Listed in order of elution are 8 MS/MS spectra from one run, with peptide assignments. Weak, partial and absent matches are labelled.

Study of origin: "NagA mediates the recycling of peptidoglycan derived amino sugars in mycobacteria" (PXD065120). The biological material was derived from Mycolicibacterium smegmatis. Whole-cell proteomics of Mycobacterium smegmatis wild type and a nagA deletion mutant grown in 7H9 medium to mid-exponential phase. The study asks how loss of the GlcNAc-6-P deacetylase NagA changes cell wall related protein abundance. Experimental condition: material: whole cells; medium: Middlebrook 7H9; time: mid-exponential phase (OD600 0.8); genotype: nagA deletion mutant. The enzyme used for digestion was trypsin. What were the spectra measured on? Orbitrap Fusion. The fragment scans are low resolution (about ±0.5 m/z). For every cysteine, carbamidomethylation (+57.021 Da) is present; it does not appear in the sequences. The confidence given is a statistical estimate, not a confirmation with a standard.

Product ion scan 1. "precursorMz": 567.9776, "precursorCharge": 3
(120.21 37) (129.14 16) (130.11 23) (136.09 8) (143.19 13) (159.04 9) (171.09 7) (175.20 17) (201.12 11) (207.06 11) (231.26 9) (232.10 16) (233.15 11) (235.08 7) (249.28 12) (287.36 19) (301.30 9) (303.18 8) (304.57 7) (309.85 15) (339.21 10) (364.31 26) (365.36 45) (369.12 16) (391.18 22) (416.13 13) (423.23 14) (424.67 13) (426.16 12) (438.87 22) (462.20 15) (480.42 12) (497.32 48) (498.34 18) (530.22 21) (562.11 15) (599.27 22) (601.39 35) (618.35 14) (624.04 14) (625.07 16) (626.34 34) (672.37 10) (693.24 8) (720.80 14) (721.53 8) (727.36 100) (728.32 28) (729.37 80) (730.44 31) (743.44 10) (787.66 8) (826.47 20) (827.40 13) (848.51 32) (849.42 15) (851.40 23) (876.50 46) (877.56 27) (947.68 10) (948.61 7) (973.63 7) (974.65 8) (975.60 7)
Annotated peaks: 303.18 (y2 +RK) | 497.32 (y4 +GH) | 249.28 (y4++) | 626.34 (y5 +E) | 727.36 (y6 +T) | 364.31 (y6++) | 826.47 (y7 +V) | 973.63 (y8 +F) | 235.08 (b2 +SF) | 391.18 (b3 +R) | 601.39 (b5 +PL) | 301.30 (b5++) | 729.37 (b6 +Q) | 365.36 (b6++) | 876.50 (b7 +F) | 438.87 (b7++) | 975.60 (b8 +V) | 129.14 (y1-H2O) | 130.11 (y1-NH3) | 423.23 (y3-NH3) | 207.06 (a2) | 562.11 (parent-H2O+++) | 120.21 (immonium F) | 498.34 (y4 isotope) | 728.32 (y6 isotope) | 730.44 (b6 isotope) | 827.40 (y7 isotope) | 877.56 (b7 isotope)
Peptide: SFRPLQFVTEGHRK
Confidence in the match: 99%
Not ruled out: none close
Mods: none; Monoisotopic mass: 1700.9111 Da; Explained intensity: 62%

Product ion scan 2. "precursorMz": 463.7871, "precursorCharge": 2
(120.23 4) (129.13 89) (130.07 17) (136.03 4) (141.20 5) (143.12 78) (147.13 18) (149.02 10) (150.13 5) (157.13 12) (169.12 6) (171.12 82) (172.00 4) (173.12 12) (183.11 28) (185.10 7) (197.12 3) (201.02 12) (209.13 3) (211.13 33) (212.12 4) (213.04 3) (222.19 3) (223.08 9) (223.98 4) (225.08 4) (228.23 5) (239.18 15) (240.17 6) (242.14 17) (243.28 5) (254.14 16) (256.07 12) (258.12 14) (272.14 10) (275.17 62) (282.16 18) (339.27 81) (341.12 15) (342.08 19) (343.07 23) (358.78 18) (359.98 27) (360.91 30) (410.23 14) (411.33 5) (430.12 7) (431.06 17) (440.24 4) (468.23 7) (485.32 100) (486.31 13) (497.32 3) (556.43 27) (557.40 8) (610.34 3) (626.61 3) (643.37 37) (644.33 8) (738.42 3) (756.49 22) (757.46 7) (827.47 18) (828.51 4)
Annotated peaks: 147.13 (y1 +Q) | 275.17 (y2 +K) | 485.32 (y4 +PL) | 556.43 (y5 +A) | 643.37 (y6 +S) | 756.49 (y7 +L) | 827.47 (y8 +A) | 171.12 (b2 +VA) | 129.13 (y1-H2O) | 258.12 (y2-NH3) | 468.23 (y4-NH3) | 738.42 (y7-H2O) | 143.12 (a2) | 256.07 (a3) | 486.31 (y4 isotope) | 557.40 (y5 isotope) | 644.33 (y6 isotope) | 757.46 (y7 isotope) | 828.51 (y8 isotope)
Peptide: VALSAPLKQ
Confidence in the match: 99%
Not ruled out: none close
Mods: none; Monoisotopic mass: 925.5597 Da; Explained intensity: 52%

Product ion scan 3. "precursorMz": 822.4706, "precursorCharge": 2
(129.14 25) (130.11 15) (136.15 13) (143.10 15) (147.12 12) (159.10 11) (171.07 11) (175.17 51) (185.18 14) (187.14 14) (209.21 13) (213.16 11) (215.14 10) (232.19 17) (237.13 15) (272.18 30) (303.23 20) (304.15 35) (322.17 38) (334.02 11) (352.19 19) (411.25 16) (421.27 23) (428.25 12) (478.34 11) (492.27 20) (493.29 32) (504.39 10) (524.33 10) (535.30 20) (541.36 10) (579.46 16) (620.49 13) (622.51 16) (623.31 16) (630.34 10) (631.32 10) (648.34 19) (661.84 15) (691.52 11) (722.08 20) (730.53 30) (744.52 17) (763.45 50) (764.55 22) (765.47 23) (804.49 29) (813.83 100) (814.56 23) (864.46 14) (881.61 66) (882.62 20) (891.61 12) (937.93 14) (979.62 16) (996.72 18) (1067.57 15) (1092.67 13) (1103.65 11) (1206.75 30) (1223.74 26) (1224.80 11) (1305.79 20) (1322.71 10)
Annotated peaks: 175.17 (y1 +R) | 272.18 (y2 +P) | 428.25 (y3 +R) | 541.36 (y4 +I) | 881.61 (y7 +QIV) | 996.72 (y8 +D) | 1223.74 (y10 +NL) | 1322.71 (y11 +V) | 730.53 (y12++ +H) | 185.18 (b2 +PS) | 322.17 (b3 +H) | 421.27 (b4 +V) | 535.30 (b5 +N) | 648.34 (b6 +L) | 763.45 (b7 +D) | 891.61 (b8 +Q) | 1103.65 (b10 +IV) | 411.25 (y3-NH3) | 524.33 (y4-NH3) | 622.51 (y5-H2O) | 979.62 (y8-NH3) | 1092.67 (y9-NH3) | 1206.75 (y10-NH3) | 1305.79 (y11-NH3) | 304.15 (b3-H2O) | 630.34 (b6-H2O) | 631.32 (b6-NH3) | 620.49 (a6) | 813.83 (parent-H2O++) | 764.55 (b7 isotope) | 882.62 (y7 isotope) | 1224.80 (y10 isotope)
Peptide: PSHVNLDQIVIRPR
Confidence in the match: 99%
Not ruled out: none close
Mods: none; Monoisotopic mass: 1642.9267 Da; Explained intensity: 60%

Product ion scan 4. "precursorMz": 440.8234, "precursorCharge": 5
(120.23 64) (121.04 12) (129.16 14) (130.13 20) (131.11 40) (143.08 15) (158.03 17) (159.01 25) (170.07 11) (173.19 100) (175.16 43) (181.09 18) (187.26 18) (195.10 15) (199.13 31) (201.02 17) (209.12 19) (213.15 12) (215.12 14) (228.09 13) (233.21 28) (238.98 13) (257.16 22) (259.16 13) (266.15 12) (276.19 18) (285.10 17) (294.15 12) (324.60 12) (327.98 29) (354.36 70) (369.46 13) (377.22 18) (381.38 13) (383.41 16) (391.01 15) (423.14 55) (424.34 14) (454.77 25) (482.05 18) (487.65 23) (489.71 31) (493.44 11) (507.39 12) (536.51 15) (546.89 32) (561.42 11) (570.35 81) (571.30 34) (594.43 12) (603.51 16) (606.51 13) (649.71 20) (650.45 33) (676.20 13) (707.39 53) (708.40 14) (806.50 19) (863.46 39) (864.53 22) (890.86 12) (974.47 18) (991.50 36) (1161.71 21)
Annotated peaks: 175.16 (y1 +R) | 276.19 (y2 +T) | 423.14 (y3 +F) | 570.35 (y4 +F) | 707.39 (y5 +H) | 354.36 (y5++) | 806.50 (y6 +V) | 863.46 (y7 +G) | 991.50 (y8 +Q) | 1161.71 (y10 +GI) | 649.71 (y11++ +H) | 159.01 (b2 +AS) | 259.16 (y2-NH3) | 974.47 (y8-NH3) | 131.11 (a2) | 120.23 (immonium F) | 424.34 (y3 isotope) | 571.30 (y4 isotope) | 708.40 (y5 isotope) | 864.53 (y7 isotope)
Peptide: ASLFGDTHAHGIQGVHFFTR picked at isotope +2
Confidence in the match: 99%
Not ruled out: none close
Mods: none; Monoisotopic mass: 2197.0817 Da; Explained intensity: 45%

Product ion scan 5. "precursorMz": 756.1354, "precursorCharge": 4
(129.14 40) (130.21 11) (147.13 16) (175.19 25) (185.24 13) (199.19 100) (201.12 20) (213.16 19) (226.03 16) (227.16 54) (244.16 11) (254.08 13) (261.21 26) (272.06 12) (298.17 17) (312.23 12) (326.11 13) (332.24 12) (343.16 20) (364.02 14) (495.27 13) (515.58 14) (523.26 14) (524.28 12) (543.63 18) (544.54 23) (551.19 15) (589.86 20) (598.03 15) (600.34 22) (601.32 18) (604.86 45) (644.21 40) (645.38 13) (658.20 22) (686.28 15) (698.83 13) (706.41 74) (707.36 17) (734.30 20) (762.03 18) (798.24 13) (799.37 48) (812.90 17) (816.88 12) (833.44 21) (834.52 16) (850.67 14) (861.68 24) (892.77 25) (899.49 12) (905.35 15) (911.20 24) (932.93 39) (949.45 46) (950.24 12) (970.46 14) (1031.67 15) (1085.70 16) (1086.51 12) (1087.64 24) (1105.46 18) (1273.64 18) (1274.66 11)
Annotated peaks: 147.13 (y1 +K) | 261.21 (y2 +N) | 332.24 (y3 +A) | 1087.64 (y11) | 544.54 (y11++) | 1273.64 (y13 +DA) | 551.19 (y16+++ +ETM[+15.9949]) | 861.68 (y17++ +A) | 970.46 (y28+++) | 227.16 (b2 +IL) | 298.17 (b3 +A) | 129.14 (y1-H2O) | 244.16 (y2-NH3) | 199.19 (a2) | 816.88 (b24+++ or y16-H2O++) | 932.93 (b17++ or y27+++) | 1031.67 (y20++ or a10) | 1274.66 (y13 isotope)
Peptide: ILAEAN[+0.9840]HPLVIQAETM[+15.9949]DAGADKAAELANK
Confidence in the match: 65%
Not ruled out: ILAEANHPLVIQ[+0.9840]AETM[+15.9949]DAGADKAAELANK 20%
Same sequence; the site is what is uncertain.

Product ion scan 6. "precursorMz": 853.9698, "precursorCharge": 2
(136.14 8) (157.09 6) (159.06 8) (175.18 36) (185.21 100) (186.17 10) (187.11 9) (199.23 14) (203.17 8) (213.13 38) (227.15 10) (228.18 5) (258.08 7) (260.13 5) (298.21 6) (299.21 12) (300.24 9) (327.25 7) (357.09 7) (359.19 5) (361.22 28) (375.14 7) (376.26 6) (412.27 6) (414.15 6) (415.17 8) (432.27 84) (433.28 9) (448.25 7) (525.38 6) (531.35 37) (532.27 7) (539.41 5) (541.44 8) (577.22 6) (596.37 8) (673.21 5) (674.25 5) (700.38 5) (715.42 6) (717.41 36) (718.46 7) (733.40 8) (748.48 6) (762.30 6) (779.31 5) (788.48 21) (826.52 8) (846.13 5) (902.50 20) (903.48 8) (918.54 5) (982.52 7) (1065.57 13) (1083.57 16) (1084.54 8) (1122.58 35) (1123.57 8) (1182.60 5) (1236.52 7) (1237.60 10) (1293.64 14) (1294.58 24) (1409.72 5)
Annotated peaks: 539.41 (y4) | 826.52 (y7 +TEG) | 1083.57 (y10 +TGV) | 1182.60 (y11 +V) | 1409.72 (y13 +NL) | 227.15 (b2 +LI) | 298.21 (b3 +A) | 412.27 (b4 +N) | 525.38 (b5 +L) | 258.08 (y2-NH3) | 359.19 (y3-NH3) | 1065.57 (y10-H2O) | 788.48 (y15-H2O++) | 199.23 (a2) | 136.14 (immonium Y) | 1084.54 (y10 isotope)
Peptide: LIANLVTGVTEGYTQK
Confidence in the match: 90%
Not ruled out: none close
Mods: none; Monoisotopic mass: 1705.9251 Da; Explained intensity: 17%

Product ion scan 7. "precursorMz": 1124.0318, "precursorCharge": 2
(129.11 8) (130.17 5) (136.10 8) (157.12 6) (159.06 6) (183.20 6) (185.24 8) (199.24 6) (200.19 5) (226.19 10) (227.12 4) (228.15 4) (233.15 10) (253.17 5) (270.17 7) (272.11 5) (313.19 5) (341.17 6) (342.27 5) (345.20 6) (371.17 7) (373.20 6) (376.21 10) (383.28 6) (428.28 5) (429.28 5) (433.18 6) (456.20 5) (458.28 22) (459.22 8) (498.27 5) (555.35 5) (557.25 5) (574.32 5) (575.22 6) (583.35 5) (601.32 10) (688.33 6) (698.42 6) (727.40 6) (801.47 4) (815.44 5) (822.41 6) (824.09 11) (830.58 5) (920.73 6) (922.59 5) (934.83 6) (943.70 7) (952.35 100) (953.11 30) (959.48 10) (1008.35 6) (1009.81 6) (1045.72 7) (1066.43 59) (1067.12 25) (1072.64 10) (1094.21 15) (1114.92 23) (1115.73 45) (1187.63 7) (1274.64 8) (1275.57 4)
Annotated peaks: 371.17 (y3 +PVR) | 458.28 (y4 +S) | 688.33 (y6 +DD) | 801.47 (y7 +I) | 959.48 (y9 +SA) | 1072.64 (y10 +L) | 1187.63 (y11 +D) | 1274.64 (y12 +S) | 824.09 (y15++ +PQF) | 376.21 (b3 +PYD) | 433.18 (b4 +G) | 601.32 (b6 +PA) | 698.42 (b7 +P) | 157.12 (y1-H2O) | 555.35 (y5-H2O) | 1066.43 (y20-H2O++) | 583.35 (b6-H2O) | 233.15 (a2) | 1114.92 (parent-H2O++) | 136.10 (immonium Y) | 459.22 (y4 isotope) | 1275.57 (y12 isotope)
Peptide: PYDGPAPQFSDLSAIDDSPVR
Confidence in the match: 99%
Not ruled out: none close
Mods: none; Monoisotopic mass: 2246.0491 Da; Explained intensity: 37%

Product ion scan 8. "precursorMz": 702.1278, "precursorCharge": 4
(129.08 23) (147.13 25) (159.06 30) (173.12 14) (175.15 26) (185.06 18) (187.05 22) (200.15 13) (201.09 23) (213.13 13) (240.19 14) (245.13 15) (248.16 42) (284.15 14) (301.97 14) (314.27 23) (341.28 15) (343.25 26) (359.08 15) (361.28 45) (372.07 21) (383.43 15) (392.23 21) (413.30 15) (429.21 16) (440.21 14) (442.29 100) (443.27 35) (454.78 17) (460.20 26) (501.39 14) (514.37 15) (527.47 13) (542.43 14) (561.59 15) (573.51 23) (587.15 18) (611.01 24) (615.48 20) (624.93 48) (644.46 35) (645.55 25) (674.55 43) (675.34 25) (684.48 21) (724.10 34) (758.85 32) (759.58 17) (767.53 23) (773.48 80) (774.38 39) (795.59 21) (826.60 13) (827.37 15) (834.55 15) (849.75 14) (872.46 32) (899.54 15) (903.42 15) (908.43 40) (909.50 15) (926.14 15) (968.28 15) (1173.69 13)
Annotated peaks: 147.13 (y1 +K) | 248.16 (y2 +T) | 361.28 (y3 +L) | 460.20 (y4 +V) | 573.51 (y5 +L) | 644.46 (y6 +A) | 773.48 (y7 +E) | 872.46 (y8 +V) | 501.39 (y9++ +E) | 1173.69 (y11 +GD) | 201.09 (b2 +LS) | 314.27 (b3 +I) | 442.29 (b4 +K) | 908.43 (b8) | 454.78 (b8++) | 624.93 (b11++ +PNE) | 674.55 (b12++ +V) | 724.10 (b13++ +V) | 767.53 (b14++ +S) | 903.42 (b17++ +VGD) | 129.08 (y1-H2O) | 343.25 (y3-H2O) | 173.12 (a2) | 443.27 (b4 isotope) | 774.38 (y7 isotope) | 909.50 (b8 isotope)
Peptide: LSIKHDVDPNEVVSVGDEVEALVLTK
Confidence in the match: 99%
Not ruled out: none close
Mods: none; Monoisotopic mass: 2804.4808 Da; Explained intensity: 56%